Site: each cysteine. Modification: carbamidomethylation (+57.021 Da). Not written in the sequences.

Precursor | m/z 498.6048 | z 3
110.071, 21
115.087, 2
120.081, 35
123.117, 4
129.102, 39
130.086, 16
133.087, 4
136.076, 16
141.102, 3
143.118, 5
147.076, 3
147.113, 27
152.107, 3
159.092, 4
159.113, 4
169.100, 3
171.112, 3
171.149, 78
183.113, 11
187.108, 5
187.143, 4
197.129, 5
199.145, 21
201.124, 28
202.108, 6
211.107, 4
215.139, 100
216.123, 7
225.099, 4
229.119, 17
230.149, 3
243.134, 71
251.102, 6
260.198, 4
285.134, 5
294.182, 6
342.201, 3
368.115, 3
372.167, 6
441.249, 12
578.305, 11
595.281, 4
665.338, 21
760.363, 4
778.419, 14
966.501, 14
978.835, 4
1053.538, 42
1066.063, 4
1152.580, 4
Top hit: LEVVSSTLSHFFK, confident, 99%
PTMs: none
Molecular formula: C70H108N16O20
Theoretical neutral mass: 1492.7926 Da
Intensity explained: 86%
Cleavages seen: 9 of 12
Peak identities:
147.113,y1
294.182,y2
441.249,y3
578.305,y4
665.338,y5
778.419,y6
966.501,y8
1152.580,y10
243.134,b2
342.201,b3
1053.538,b10
129.102,y1-H2O
130.086,y1-NH3
215.139,a2
159.113,internal VS-CO
169.100,internal VS-H2O
171.149,internal VV-CO
183.113,internal LS-H2O
187.108,internal VS
199.145,internal VV
201.124,internal LS
211.107,internal EV-H2O
225.099,internal SH
229.119,internal EV
285.134,internal HF
372.167,internal SHF
110.071,imm(H)
120.081,imm(F)

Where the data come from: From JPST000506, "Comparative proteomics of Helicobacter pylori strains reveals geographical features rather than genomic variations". The sample: organism: Helicobacter pylori. The peptides come from proteins digested with trypsin.